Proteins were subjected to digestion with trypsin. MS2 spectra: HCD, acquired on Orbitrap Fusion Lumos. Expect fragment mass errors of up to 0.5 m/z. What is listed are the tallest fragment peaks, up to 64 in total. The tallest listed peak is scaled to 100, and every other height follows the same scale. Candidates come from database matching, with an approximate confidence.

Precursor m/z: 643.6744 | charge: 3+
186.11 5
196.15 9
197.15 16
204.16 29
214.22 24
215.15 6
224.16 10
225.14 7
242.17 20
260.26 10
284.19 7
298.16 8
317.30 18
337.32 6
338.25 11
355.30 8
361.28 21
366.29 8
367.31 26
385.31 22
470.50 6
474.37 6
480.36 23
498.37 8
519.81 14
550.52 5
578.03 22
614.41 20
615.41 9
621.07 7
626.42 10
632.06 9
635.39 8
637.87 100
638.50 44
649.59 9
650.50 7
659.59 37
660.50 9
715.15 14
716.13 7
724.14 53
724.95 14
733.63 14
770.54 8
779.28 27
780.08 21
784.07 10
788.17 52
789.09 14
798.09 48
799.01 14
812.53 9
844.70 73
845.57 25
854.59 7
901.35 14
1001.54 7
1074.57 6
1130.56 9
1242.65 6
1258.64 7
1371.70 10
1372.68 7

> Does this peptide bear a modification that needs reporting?
Nope.

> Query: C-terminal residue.
Lysine, i.e. K.

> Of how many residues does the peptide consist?
17 residues in total.

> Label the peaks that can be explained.
y2 +GK (204.16), y3 +I (317.30), y6 +PAE (614.41), y8 +PT (812.53), y11(2+) +GRE (578.03), y12(2+) +Y (659.59), y13(2+) +E (724.14), y14(2+) +Q (788.17), y15(2+) +L (844.70), y16(2+) +L (901.35), b2 +QL (242.17), b3 +L (355.30), y2-H2O (186.11), b2-H2O (224.16), b3-H2O (337.32), b3-NH3 (338.25), b9-H2O(2+) (550.52), b11-H2O(2+) (649.59), b13-H2O(2+) (733.63), b14-H2O(2+) (798.09), b15-H2O(2+) (854.59), a2 (214.22), precursor-H2O(3+) (637.87), y6 iso1 (615.41)

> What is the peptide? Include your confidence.
QLLQEYGREPTPAEIGK (0.99)

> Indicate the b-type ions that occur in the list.
b2 and b3.

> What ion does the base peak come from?
m/z 637.87, ion precursor-H2O(3+), the whole peptide after loss of water.